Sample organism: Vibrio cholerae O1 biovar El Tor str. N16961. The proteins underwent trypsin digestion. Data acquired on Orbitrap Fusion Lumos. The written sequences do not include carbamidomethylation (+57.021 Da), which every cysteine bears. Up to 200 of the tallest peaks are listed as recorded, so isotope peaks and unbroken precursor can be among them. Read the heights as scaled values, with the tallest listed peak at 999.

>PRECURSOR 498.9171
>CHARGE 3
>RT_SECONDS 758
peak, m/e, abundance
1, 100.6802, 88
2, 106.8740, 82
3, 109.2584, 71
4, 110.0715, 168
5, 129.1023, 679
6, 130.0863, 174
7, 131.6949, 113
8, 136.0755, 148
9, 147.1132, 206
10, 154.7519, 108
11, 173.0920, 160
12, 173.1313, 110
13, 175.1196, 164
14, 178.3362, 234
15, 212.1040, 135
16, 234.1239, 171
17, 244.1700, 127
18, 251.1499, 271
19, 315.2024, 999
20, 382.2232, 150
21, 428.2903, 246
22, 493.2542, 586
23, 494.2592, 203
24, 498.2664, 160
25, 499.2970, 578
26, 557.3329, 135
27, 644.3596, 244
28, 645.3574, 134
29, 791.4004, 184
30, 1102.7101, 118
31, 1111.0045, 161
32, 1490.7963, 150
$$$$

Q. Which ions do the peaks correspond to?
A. 147.1132 = y(1)+ | 315.2024 = y(3)+ | 428.2903 = y(4)+ | 557.3329 = y(5)+ | 644.3596 = y(6)+ | 791.4004 = y(7)+ | 251.1499 = b(2)+ | 493.2542 = b(4)+ | 129.1023 = y(1)-H2O+ | 130.0863 = y(1)-NH3+ | 212.1040 = int PN | 110.0715 = Imm-H | 494.2592 = b(4)+ 13C | 645.3574 = y(6)+ 13C

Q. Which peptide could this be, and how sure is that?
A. IHNQPNM[+15.9949]SEIPAK (0.99)

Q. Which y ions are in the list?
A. y1, y3, y4, y5, y6 and y7.

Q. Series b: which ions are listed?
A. b2 and b4.

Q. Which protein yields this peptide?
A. Protein MioC homolog (mioC, Q9KVY6), residues 33 to 45.